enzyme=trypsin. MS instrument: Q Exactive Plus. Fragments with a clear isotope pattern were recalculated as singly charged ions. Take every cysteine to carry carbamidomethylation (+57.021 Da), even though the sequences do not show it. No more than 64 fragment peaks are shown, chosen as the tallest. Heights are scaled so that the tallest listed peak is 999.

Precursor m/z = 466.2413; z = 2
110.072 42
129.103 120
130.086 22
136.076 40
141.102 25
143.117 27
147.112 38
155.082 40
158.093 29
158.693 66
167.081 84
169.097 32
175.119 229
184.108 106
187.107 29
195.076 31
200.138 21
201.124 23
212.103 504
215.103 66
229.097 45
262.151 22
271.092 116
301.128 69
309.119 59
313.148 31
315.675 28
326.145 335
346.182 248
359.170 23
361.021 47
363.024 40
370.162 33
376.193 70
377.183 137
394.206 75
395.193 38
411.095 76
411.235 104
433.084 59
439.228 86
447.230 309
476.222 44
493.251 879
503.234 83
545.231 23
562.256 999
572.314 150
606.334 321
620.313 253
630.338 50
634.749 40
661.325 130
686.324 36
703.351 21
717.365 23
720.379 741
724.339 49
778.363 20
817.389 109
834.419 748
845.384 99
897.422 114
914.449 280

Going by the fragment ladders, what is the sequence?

Charge 2+ and m/z 466.2413 put the neutral mass of the precursor at 930.468 Da.

The y series goes from the C-terminus, and its starting value is water plus a proton (19.018):
y1 175.119: +156.101 = R
y3 346.182: +171.063 = a gap that may be G + N (this step gives no order)
y4 493.251: +147.069 = F
y5 606.334: +113.083 = L/I
y6 720.379: +114.045 = N
y7 834.419: +114.040 = N
From the final y ion to the whole peptide (MH+): 97.06 = P

b ladder as read from the N-terminus, with a proton (1.007) as the base:
b2 212.103: +211.096 = a gap that may be N + P (this step gives no order)
b3 326.145: +114.042 = N
b4 439.228: +113.083 = L/I

From these steps alone: PNNLF[171.063]R. Mass does not tell L from I, so L stands for either.

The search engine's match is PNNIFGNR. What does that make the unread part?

171.063 = GN (calculated 171.064)
Peptide mass: 930.467 Da (calculated).

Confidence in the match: 99%
Peak identities:
493.251: y4
834.419: y7
720.379: y6
212.103: b2
326.145: b3
606.334: y5
346.182: y3
175.119: y1
817.389: y7-NH3
184.108: a2
411.235: a4
439.228: b4
309.119: b3-NH3
476.222: y4-NH3
195.076: b2-NH3
158.093: y1-NH3
703.351: y6-NH3